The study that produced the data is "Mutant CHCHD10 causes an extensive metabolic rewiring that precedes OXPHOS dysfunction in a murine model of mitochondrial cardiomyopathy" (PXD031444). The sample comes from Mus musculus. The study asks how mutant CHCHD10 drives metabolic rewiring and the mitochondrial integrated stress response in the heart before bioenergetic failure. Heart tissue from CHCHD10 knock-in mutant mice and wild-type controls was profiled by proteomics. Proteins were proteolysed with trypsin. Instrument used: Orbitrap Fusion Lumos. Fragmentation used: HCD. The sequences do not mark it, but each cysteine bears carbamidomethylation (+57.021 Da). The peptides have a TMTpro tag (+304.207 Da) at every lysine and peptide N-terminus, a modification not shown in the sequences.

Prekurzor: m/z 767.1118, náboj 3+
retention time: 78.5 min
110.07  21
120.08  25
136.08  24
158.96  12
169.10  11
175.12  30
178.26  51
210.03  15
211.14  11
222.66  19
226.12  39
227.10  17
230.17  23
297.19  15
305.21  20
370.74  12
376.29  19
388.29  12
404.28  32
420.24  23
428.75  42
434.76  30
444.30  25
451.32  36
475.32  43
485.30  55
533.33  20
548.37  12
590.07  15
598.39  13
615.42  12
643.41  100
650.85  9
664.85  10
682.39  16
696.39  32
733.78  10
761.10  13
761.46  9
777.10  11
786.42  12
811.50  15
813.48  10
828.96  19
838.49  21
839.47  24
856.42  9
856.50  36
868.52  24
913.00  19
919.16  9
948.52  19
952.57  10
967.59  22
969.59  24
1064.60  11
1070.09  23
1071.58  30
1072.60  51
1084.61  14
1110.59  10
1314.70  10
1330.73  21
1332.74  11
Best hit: VAPAPAGVFTDIPISN(deam)IRR (confident)
Chemical formula: C98[13C]7H172N26[15N]2O29; Theoretical neutral mass: 2298.3021 Da; Explained intensity: 58%; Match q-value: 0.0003
Peak identities: 120.08 immonium F, 169.10 internal AP, 175.12 y1, 211.14 internal IP, 222.66 y3^2, 226.12 internal PAG, 305.21 intact tag, 376.29 a1, 404.28 b1, 420.24 y7-17^2, 428.75 y7^2, 444.30 y3, 475.32 b2, 485.30 y8^2, 615.42 a4, 643.41 b4, 682.39 internal PISN(deam)IR, 761.10 precursor-18^3, 811.50 b6, 828.96 y15^2, 838.49 y7-18, 839.47 y7-17, 856.50 y7, 868.52 b7, 913.00 y17^2, 948.52 y18^2, 967.59 b8, 969.59 y8, 1084.61 y9, 1330.73 b11, 1332.74 y11